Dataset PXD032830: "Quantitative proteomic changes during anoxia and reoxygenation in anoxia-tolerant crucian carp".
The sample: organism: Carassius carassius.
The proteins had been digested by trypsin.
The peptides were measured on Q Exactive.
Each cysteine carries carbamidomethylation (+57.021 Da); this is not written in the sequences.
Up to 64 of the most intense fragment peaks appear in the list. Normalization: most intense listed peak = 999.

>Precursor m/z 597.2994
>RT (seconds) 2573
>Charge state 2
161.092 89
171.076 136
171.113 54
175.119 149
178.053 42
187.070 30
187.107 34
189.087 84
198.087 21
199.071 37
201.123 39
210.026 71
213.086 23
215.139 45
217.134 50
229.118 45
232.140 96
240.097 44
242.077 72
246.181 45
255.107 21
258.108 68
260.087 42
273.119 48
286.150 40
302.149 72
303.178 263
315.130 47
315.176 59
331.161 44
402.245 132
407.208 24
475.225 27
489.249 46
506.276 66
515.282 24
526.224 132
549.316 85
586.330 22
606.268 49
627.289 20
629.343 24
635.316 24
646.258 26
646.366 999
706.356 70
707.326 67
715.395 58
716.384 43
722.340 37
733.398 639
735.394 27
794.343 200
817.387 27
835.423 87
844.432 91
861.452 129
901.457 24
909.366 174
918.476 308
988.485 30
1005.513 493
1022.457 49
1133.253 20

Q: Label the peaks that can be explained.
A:
mz,ion
175.119,y1
232.140,y2
402.245,y4
549.316,y5
646.366,y6
733.398,y7
861.452,y8
918.476,y9
1005.513,y10
189.087,b2
629.343,y6-NH3
315.176,y6-NH3^2
844.432,y8-NH3
901.457,y9-NH3
988.485,y10-NH3
171.076,b2-H2O
258.108,b3-H2O
315.130,b4-H2O
161.092,a2
171.113,internal GL
255.107,internal SGQ-H2O
273.119,internal SGQ
302.149,internal PFG

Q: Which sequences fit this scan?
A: STSGQSPFGLGR (prob. 99%)

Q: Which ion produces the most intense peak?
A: The ion y6 gives the peak at m/z 646.366; it corresponds to the last 6 residues (PFGLGR), charge 1+.

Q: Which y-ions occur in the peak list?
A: y1, y2, y4, y5, y6, y7, y8, y9 and y10.

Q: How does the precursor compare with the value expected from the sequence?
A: The error is +0.5 ppm relative to the theoretical m/z of 597.2991.

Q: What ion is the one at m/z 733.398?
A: That's y7 at m/z 733.398, in other words the last 7 residues (SPFGLGR), charge 1+.